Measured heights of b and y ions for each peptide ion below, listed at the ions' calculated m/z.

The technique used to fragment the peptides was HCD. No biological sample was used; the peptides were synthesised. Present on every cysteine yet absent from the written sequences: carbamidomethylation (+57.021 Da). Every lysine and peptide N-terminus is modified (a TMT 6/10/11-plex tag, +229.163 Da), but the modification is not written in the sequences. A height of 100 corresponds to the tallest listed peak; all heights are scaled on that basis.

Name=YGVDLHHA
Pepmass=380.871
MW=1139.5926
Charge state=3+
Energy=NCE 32
m/e,Height,annotation
777.43,1,b5
664.35,17,b4
592.28,9,y5
549.32,13,b3
477.26,4,y4
450.26,100,b2
393.23,25,b1
364.17,20,y3
296.65,3,y5^2
239.13,6,y4^2
227.11,41,y2
182.59,2,y3^2
//

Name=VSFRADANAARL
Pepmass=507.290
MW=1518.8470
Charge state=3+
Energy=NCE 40
m/e,Height,annotation
801.42,18,y8
730.38,16,y7
616.83,27,b10^2
615.36,65,y6
596.32,9,y11^2
581.31,42,b9^2
563.34,27,b3
552.80,2,y10^2
545.80,76,b8^2
544.32,25,y5
488.77,24,b7^2
453.26,100,b6^2
430.28,20,y4
416.27,75,b2
395.74,4,b5^2
360.22,33,b4^2
359.24,13,y3
329.24,40,b1
288.20,7,y2
132.10,11,y1
//

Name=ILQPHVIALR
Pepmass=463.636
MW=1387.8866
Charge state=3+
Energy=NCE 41
m/e,Height,annotation
805.50,17,y7
708.45,19,y6
681.45,2,b4
584.40,100,b3
571.39,58,y5
472.32,53,y4
459.29,4,b6^2
456.34,99,b2
409.76,13,b5^2
403.26,2,y7^2
359.24,13,y3
354.73,8,y6^2
343.25,79,b1
288.20,6,y2
175.12,47,y1
//

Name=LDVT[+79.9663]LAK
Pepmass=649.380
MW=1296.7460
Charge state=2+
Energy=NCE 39
m/e,Height,annotation
560.40,34,y3
557.35,21,b3
458.28,100,b2
447.31,35,y2
376.28,62,y1
343.25,37,b1
//

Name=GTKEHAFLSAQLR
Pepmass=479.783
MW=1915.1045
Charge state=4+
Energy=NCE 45
m/e,Height,annotation
905.52,2,y8
874.54,1,b4
834.48,6,y7
687.41,13,y6
615.36,1,b7^2
574.33,24,y5
541.82,5,b6^2
506.30,26,b5^2
487.30,8,y4
437.77,100,b4^2
416.26,4,y3
388.24,3,b2
373.25,22,b3^2
361.55,2,b6^3
337.87,12,b5^3
288.20,4,y2
287.19,2,b1
175.12,19,y1
//

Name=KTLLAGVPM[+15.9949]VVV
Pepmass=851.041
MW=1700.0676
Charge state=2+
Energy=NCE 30
m/e,Height,annotation
1385.86,2,b9
1141.77,92,b7
1042.70,23,b6
985.68,10,b5
914.64,8,b4
801.56,4,b3
792.50,34,b11^2
742.97,58,b10^2
693.43,80,b9^2
688.48,2,b2
619.92,6,b8^2
587.43,4,b1
571.39,100,b7^2
560.31,51,y5
521.85,22,b6^2
316.22,1,y3
217.15,4,y2
//

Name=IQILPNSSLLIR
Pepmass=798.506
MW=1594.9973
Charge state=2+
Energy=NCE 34
m/e,Height,annotation
1421.89,9,b11
1308.81,10,b10
1253.76,58,y11
1195.72,11,b9
1125.70,26,y10
1082.64,10,b8
1012.61,40,y9
995.61,4,b7
908.58,4,b6
899.53,83,y8
802.48,3,y7
697.48,100,b4
688.44,4,y6
601.40,3,y5
584.40,66,b3
514.37,4,y4
471.31,80,b2
450.27,2,y8^2
401.29,4,y3
343.25,84,b1
288.20,4,y2
175.12,52,y1
//

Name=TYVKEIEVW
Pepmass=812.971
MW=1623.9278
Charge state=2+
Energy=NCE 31
m/e,Height,annotation
1321.78,3,b7
1294.72,4,y8
1192.73,2,b6
1131.66,2,y7
1079.65,2,b5
1032.59,4,y6
710.93,56,b8^2
661.39,100,b7^2
596.87,20,b6^2
593.35,5,b3
540.33,22,b5^2
494.28,4,b2
475.81,4,b4^2
331.22,5,b1
304.17,2,y2
205.10,3,y1
//